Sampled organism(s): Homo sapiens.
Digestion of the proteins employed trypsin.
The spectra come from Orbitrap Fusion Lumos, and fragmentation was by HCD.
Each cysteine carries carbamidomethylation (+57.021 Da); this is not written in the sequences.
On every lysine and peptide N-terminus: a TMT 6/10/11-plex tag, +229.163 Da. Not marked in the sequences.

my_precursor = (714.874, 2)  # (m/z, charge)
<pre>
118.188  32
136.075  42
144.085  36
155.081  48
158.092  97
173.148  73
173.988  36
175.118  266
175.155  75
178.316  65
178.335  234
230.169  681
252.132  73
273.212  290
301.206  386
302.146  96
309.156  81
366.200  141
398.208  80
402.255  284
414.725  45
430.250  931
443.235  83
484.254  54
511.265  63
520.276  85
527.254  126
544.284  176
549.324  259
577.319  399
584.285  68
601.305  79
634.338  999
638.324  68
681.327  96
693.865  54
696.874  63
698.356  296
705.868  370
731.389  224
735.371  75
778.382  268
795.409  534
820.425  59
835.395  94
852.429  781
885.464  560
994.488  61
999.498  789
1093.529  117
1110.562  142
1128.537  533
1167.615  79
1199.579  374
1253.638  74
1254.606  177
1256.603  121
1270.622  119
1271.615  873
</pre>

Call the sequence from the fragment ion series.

Neutral precursor mass: 1427.733 Da, from m/z 714.874 at charge 2+.

The y series is read from the C-terminus and starts from water plus a proton (19.018):
y1 175.118: +156.100 = R
y 544.284: +369.166 = a gap (residues unknown)
y 601.305: +57.021 = G
y 698.356: +97.051 = P
y 795.409: +97.053 = P
y 852.429: +57.020 = G
y 999.498: +147.069 = F
y 1128.537: +129.039 = E
Last y -> MH+ (whole peptide): 300.20 = A with the terminal +229.16

b fragments, read from the N-terminus, starting with one proton (1.007):
b1 301.206: +300.199 = A with the terminal +229.16
b2 430.250: +129.044 = E
b3 577.319: +147.069 = F
b4 634.338: +57.019 = G
b5 731.389: +97.051 = P
b7 885.464: +154.075 = a gap that may be G + P (this step gives no order)

Reading, N- to C-terminus: AEFGPPG[gap 369.166]R (unresolved stretches are given as masses).

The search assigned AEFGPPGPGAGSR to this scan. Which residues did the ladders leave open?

PGAGS weighs 369.165, for the gap of 369.166.
The whole peptide comes to 1427.736 Da, against 1427.733 measured.

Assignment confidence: almost certain
Assigned peaks: 634.338 (b4) | 430.250 (b2) | 999.498 (y11) | 852.429 (y10) | 230.169 (cleaved tag) | 885.464 (b7) | 795.409 (y9) | 1128.537 (y12) | 577.319 (b3) | 301.206 (b1) | 705.868 (precursor-H2O(2+)) | 698.356 (y8) | 273.212 (a1) | 402.255 (a2) | 778.382 (y9-NH3) | 175.118 (y1) | 549.324 (a3) | 731.389 (b5) | 544.284 (y6) | 527.254 (y6-NH3) | 158.092 (y1-NH3) | 681.327 (y8-NH3) | 302.146 (y3-NH3) | 835.395 (y10-NH3) | 309.156 (int GPPG) | 398.208 (y9(2+)) | 601.305 (y7) | 252.132 (int GPP) | 155.081 (int GP)